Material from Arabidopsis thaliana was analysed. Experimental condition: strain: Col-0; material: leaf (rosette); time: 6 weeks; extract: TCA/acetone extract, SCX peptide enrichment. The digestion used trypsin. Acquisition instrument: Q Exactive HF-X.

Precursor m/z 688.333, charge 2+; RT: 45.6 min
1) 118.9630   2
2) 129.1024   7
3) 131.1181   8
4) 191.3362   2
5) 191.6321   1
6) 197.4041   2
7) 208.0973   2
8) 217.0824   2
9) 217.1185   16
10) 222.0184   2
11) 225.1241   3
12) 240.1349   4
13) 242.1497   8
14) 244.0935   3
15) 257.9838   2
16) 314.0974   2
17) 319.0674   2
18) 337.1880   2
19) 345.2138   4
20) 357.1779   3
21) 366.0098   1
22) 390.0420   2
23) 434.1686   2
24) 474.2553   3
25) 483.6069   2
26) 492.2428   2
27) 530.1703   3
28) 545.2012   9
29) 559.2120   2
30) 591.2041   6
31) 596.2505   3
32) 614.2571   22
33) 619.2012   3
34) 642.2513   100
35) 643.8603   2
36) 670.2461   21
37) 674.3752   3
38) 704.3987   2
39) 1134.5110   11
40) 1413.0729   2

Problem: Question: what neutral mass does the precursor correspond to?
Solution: Subtract 1.00728 from the m/z and multiply the result by 2: 1374.651 Da.

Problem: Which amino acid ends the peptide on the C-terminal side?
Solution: Threonine (T)

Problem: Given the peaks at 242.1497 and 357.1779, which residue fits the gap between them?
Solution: Here the gap is 115.0282, a match for aspartate (D) with its residue mass of 115.0269.

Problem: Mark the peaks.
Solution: 217.1185 [y2]; 345.2138 [y3]; 474.2553 [y4]; 674.3752 [y6]; 1134.5110 [y10]; 242.1497 [b2]; 357.1779 [b3]; 225.1241 [b2-NH3]

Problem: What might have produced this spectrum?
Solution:
1. LQDSEESIEKPT (0.99)

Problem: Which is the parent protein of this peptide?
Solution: (thale cress) hypothetical protein (AT9943_LOCUS7317, A0A7G2EBX1), residues 827 to 838 (shared; other genes: 2).

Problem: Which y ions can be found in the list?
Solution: y2, y3, y4, y6 and y10.